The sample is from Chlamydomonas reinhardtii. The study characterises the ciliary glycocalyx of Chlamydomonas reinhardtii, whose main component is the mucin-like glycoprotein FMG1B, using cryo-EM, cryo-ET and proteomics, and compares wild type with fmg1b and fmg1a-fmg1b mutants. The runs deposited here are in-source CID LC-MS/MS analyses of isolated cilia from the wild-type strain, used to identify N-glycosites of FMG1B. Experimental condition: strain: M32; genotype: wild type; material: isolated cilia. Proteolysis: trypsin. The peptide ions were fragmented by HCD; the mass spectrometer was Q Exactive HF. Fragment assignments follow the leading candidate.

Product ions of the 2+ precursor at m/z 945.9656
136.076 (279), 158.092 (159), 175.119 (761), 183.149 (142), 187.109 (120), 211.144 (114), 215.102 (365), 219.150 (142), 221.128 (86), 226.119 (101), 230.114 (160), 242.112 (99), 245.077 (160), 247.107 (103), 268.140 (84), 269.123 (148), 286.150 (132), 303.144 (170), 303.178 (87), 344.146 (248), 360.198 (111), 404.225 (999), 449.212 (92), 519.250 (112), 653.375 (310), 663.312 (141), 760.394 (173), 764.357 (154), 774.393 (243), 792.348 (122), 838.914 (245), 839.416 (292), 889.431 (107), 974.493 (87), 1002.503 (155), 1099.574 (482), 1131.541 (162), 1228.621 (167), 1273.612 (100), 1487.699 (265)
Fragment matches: 136.08: imm Y | 158.09: y1-NH3+ | 175.12: y1+ | 183.15: int PL-CO | 187.11: a2+ | 211.14: int PL | 215.10: b2+ | 230.11: int TQ | 245.08: int DE | 286.15: y2-NH3+ | 303.18: y2+ | 344.15: b3+ | 404.23: y3+ | 449.21: int EYR | 519.25: y4+ | 663.31: b5+ | 760.39: y6+ | 764.36: a6+ | 774.39: y12++ | 792.35: b6+ | 838.91: y13++ | 839.42: y13++ 13C | 889.43: y7+ | 974.49: a8+ | 1002.50: b8+ | 1099.57: y9+ | 1131.54: b9+ | 1228.62: y10+ | 1487.70: b12+
Leading candidate: VDEYREPLEQLDTQR - 0.99
Error: +2.5 ppm | Intensity explained: 82% | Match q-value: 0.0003 | Protein's organism: Chlamydomonas reinhardtii | Neutral mass: 1889.917 Da | Termini: one end was not made by the enzyme